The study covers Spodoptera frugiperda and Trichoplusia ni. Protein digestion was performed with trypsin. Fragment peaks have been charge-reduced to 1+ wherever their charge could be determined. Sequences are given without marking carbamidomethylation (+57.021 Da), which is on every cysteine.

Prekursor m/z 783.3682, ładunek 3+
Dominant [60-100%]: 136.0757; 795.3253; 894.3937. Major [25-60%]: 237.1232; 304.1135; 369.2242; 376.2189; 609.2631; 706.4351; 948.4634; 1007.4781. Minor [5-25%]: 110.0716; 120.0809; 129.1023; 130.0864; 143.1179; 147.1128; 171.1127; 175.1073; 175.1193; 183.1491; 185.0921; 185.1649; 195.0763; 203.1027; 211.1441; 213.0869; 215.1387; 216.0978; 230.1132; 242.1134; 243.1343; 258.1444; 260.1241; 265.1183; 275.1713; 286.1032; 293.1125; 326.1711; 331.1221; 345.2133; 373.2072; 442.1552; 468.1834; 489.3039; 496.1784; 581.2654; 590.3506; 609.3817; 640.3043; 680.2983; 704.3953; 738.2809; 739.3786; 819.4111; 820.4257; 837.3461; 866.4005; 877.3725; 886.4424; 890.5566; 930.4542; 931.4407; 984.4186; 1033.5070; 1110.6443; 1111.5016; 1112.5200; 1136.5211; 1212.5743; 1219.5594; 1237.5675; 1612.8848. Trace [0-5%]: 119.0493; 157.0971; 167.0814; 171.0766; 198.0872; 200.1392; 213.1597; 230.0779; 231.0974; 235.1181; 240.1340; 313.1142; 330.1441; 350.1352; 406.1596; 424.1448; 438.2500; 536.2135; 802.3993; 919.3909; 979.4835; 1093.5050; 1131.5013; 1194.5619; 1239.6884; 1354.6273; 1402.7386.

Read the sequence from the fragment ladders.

The precursor ion (m/z 783.3682, charge 3+) has a neutral mass of 2347.083 Da.

y ladder, starting at 19.018 for water plus a proton, read from the C-terminus:
y1 147.1128: +128.0950 = K
y2 275.1713: +128.0585 = Q
y3 376.2189: +101.0476 = T
y4 489.3039: +113.0850 = L/I
y5 590.3506: +101.0467 = T
y6 704.3953: +114.0447 = N
y8 948.4634: +244.0681 = a gap that may be D + E (this step gives no order)
y10 1212.5743: +264.1109 = a gap that may be T + Y (this step gives no order)
From the last y ion to the whole peptide (MH+): 1135.52 = unidentified residues

Here is the b series, read from the N-terminus and starting from a proton (1.007):
b2 230.0779: +229.0706 = a gap that may be D + N (this step gives no order)
b4 496.1784: +266.1005 = a gap that may be E + H (this step gives no order)
b5 609.2631: +113.0847 = L/I
b6 680.2983: +71.0352 = A
b7 795.3253: +115.0270 = D
b8 894.3937: +99.0684 = V
b9 1007.4781: +113.0844 = L/I
b10 1136.5211: +129.0430 = E
b11 1237.5675: +101.0464 = T

From b 1237.5675, y 948.4634 and the neutral mass: 163.07 = Y

Result: {229.0706}{266.1005}LADVLETY{244.0681}NTLTQK, incomplete where a mass is shown. Read L as L or I.

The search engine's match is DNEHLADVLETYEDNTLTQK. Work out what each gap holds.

DN weighs 229.070, for the gap of 229.0706.
EH weighs 266.102, for the gap of 266.1005.
ED weighs 244.070, for the gap of 244.0681.
Total: 2347.082 Da calculated, 2347.083 Da from the precursor.

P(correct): 0.99
Annotation: 136.0757 is immonium Y | 894.3937 is b8 | 795.3253 is b7 | 376.2189 is y3 | 948.4634 is y8 | 1007.4781 is b9 | 609.2631 is b5 | 237.1232 is internal TY-CO | 496.1784 is b4 | 866.4005 is a8 | 680.2983 is b6 | 147.1128 is y1 | 130.0864 is y1-NH3 | 258.1444 is y2-NH3 | 110.0716 is immonium H | 265.1183 is internal TY | 1136.5211 is b10 | 275.1713 is y2 | 293.1125 is internal YE | 489.3039 is y4 | 1219.5594 is b11-H2O | 1212.5743 is y10 | 213.0869 is internal ET-H2O | 129.1023 is y1-H2O | 704.3953 is y6 | 230.1132 is internal TQ | 203.1027 is internal ET-CO | 243.1343 is internal LE | 185.1649 is internal VL-CO | 590.3506 is y5 | 931.4407 is y8-NH3 | 215.1387 is internal TL | 331.1221 is a3 | 581.2654 is a5 | 468.1834 is a4 | 930.4542 is y8-H2O | 877.3725 is b8-NH3 | 1237.5675 is b11 | 216.0978 is internal NT | 213.1597 is internal VL | 230.0779 is b2 | 802.3993 is y7-NH3 | 979.4835 is a9 | 1194.5619 is y10-H2O | 231.0974 is internal ET | 198.0872 is internal NT-H2O